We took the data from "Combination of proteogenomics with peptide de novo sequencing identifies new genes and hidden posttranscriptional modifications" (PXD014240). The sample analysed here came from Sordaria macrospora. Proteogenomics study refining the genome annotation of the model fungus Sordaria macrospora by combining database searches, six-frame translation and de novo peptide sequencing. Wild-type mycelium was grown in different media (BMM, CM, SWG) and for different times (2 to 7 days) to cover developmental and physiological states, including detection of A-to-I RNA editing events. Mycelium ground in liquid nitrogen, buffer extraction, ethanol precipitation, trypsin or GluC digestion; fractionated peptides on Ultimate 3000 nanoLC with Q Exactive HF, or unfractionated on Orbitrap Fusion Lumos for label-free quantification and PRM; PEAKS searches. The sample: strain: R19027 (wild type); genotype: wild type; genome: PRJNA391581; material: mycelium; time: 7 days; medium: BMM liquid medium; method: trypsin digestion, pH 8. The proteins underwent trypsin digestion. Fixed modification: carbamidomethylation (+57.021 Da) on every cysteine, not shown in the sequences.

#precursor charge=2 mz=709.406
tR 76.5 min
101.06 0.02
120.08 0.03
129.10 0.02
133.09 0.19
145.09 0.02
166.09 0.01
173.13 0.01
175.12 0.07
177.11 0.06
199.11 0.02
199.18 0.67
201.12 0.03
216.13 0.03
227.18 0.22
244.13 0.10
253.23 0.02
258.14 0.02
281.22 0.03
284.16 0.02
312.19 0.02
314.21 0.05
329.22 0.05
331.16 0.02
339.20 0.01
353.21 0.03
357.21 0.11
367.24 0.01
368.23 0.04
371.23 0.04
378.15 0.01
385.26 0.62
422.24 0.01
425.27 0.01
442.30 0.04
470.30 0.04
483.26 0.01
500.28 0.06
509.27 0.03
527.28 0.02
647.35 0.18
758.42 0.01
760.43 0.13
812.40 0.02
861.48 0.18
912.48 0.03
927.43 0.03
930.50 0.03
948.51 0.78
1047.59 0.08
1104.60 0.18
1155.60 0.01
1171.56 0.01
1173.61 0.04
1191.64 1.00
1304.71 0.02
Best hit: LISGVSTLFDPIR
Confidence: 99%
Other contenders: none close
Chemical formula: C65H108N16O19
Theoretical neutral mass: 1416.7977 Da
Bond coverage: 10 of 12
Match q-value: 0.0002
Protein's organism: Sordaria macrospora
Termini: one end was not made by the enzyme
Identified fragments:
y11 1191.64
y8 948.51
a2 199.18
y3 385.26
b2 227.18
y7 861.48
y10 1104.60
y5 647.35
y6 760.43
internal-ISGV 357.21
internal-SGV 244.13
y9 1047.59
y1 175.12
y4 500.28
b3 314.21
a5 442.30
y3-NH3 368.23
b4 371.23
b5 470.30
immonium F 120.08
internal-IS 201.12
b4-H2O 353.21
y8-H2O 930.50
internal-ISG 258.14
internal-SGVS 331.16
y7-H2O++ 422.24
internal-IS-CO 173.13
y4-NH3 483.26